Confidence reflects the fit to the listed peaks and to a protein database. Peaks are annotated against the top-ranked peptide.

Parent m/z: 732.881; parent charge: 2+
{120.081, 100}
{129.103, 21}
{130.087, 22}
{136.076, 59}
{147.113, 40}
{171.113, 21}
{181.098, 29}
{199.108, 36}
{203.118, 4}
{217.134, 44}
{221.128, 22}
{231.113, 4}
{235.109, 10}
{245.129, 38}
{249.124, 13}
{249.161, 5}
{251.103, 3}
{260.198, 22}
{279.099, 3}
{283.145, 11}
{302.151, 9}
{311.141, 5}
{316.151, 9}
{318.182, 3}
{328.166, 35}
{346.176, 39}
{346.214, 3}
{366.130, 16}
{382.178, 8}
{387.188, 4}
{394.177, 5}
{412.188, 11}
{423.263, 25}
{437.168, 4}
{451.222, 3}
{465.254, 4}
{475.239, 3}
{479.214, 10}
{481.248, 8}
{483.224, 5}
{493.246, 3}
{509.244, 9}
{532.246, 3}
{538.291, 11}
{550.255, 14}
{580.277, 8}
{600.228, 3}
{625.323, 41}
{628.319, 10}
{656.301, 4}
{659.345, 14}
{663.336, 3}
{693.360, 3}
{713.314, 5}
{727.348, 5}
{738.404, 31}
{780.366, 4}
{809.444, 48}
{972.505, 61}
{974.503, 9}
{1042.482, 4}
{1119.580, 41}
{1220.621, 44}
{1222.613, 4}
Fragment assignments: 147.11 y1; 260.20 y2; 423.26 y3; 538.29 y4; 625.32 y5; 738.40 y6; 809.44 y7; 972.51 y8; 1119.58 y9; 1220.62 y10; 659.35 y11 2+; 245.13 b2; 346.18 b3; 493.25 b4; 656.30 b5; 727.35 b6; 1042.48 b9; 129.10 y1-H2O; 130.09 y1-NH3; 328.17 b3-H2O; 475.24 b4-H2O; 217.13 a2; 318.18 a3; 465.25 a4; 628.32 a5; 171.11 internal-PT-CO; 181.10 internal-PT-H2O; 199.11 internal-PT; 221.13 internal-TF-CO; 231.11 internal-TF-H2O; 235.11 internal-YA; 249.12 internal-TF; 251.10 internal-DY-CO; 279.10 internal-DY; 283.15 internal-FY-CO; 311.14 internal-FY; 316.15 internal-ISD; 366.13 internal-SDY; 382.18 internal-FYA; 387.19 internal-AISD; 394.18 internal-TFY-H2O; 412.19 internal-TFY; 479.21 internal-ISDY; 483.22 internal-TFYA; 509.24 internal-PTFY; 580.28 internal-PTFYA; 693.36 internal-PTFYAI; 120.08 immonium F; 136.08 immonium Y
Peptide matches:
1. FPTFYAISDYLK 99%
Modified residues: none
Calculated mass: 1463.7337 Da
Bonds covered: 11 of 11
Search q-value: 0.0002
Source protein: Mitochondrial substrate carrier family protein Z (mcfZ, Q54B67)
Location: 191-202
Observed mass: 1463.747 Da
Order taken from the database: none

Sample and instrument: Sampled organism(s): Dictyostelium discoideum. Digestion: trypsin. Which instrument and fragmentation? Q Exactive and HCD.